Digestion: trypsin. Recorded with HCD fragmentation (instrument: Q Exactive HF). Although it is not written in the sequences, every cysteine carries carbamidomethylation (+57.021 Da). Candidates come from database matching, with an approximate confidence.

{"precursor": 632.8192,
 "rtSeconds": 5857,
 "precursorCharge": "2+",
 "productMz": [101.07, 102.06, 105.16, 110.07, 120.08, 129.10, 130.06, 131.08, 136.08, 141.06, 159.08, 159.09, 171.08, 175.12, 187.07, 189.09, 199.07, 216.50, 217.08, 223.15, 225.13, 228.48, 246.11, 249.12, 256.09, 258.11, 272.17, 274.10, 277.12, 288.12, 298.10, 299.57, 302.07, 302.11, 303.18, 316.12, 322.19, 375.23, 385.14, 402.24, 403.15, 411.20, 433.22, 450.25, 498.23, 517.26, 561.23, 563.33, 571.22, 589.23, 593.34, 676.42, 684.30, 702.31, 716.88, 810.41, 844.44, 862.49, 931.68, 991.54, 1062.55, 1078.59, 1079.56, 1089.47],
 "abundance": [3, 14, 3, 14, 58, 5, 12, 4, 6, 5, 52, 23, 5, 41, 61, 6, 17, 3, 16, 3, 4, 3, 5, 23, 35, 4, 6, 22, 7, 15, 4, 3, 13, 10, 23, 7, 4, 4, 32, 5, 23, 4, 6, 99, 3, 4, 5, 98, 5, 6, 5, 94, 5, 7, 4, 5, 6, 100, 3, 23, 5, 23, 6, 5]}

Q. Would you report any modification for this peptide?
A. No, none to report.

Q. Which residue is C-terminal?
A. The residue is arginine (R).

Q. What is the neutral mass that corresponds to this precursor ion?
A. The m/z less the proton mass (1.00728), all multiplied by 2, is 1263.624 Da.

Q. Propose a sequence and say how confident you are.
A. DASEWLIFQR
Confidence: almost certain

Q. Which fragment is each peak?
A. 175.12 y1 +R, 303.18 y2 +Q, 450.25 y3 +F, 563.33 y4 +I, 676.42 y5 +L, 862.49 y6 +W, 991.54 y7 +E, 187.07 b2 +DA, 274.10 b3 +S, 589.23 b5 +EW, 702.31 b6 +L, 433.22 y3-NH3, 256.09 b3-H2O, 385.14 b4-H2O, 571.22 b5-H2O, 684.30 b6-H2O, 159.08 a2, 246.11 a3, 189.09 int SE-CO, 199.07 int SE-H2O, 217.08 int SE, 288.12 int ASE, 101.07 immonium Q, 102.06 immonium E, 120.08 immonium F, 159.09 immonium W